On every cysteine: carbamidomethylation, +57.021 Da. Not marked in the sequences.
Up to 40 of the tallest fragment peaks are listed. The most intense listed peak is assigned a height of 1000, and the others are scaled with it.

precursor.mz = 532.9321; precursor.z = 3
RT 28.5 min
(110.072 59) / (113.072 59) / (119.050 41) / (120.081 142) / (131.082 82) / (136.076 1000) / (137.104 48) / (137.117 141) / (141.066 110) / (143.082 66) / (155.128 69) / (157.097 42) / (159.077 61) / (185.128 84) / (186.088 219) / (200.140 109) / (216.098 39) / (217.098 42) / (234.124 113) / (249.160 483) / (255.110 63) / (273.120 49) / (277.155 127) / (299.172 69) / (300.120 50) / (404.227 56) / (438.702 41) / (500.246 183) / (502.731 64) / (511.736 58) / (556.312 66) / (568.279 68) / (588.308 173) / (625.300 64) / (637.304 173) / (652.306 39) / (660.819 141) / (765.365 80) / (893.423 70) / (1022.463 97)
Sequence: YLANIEQQHGNSGR(+10)
P(correct): 99%
Competing matches: n/a
Modified residues: a heavy SILAC label on R14
Monoisotopic mass: 1595.7680 Da
Error: +4.1 ppm
Explained intensity: 66%
Neutral mass: 1595.774 Da
Matched peaks:
Y immonium	136.08
a2	249.16
internal-AN	186.09
y5	500.25
y6	637.30
y12++	660.82
b2	277.16
y9	1022.46
y1	185.13
y7	765.37
y8	893.42
internal-LAN	299.17
y10++	568.28
y9-H2O++	502.73
y11++	625.30
H immonium	110.07
y9++	511.74
y8-NH3++	438.70
y12-NH3++	652.31

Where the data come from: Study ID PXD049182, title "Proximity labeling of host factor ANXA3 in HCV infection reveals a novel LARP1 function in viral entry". Sample conditions: organism: Homo sapiens; hepatitis C virus; strain: Huh7.5; material: cell lysate streptavidin pull-down; extract: biotinylated proteins, streptavidin enrichment, in-gel trypsin digest. Proteins were cut into peptides with trypsin. Spectra were acquired by HCD fragmentation; the instrument was Q Exactive.